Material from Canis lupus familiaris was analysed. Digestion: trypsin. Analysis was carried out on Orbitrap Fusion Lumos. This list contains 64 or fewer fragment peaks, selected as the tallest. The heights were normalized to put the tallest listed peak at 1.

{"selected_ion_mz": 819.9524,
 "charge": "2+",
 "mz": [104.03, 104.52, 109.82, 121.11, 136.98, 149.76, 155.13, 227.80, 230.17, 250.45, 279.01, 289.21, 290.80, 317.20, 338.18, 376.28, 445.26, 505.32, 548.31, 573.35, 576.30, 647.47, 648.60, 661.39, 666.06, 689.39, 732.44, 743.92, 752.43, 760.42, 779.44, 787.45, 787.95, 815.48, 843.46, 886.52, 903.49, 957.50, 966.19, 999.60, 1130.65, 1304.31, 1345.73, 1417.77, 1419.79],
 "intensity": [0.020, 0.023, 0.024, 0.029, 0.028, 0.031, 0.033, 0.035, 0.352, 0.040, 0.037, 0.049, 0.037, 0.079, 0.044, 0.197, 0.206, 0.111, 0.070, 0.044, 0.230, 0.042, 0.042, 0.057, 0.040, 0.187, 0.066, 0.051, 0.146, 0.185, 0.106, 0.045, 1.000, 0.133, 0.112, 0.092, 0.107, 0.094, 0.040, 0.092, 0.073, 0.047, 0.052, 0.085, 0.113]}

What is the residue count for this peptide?
10 amino acid residues.

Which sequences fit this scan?
1. (+229.16)-SQMLAM(+15.99)NIEK(+229.16)	near certain, 99%

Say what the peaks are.
p-CH4SO++	787.95
cleaved tag	230.17
b3+	576.30
b2+	445.26
y1+	376.28
b4+	689.39
b5+	760.42
y5-CH4SO+	815.48
b6-CH4SO+	843.46
y2+	505.32
b7-CH4SO+	957.50
y6-CH4SO+	886.52
y7-CH4SO+	999.60
b1+	317.20
y8-CH4SO+	1130.65
a3+	548.31
y4+	732.44
a4+	661.39
a1+	289.21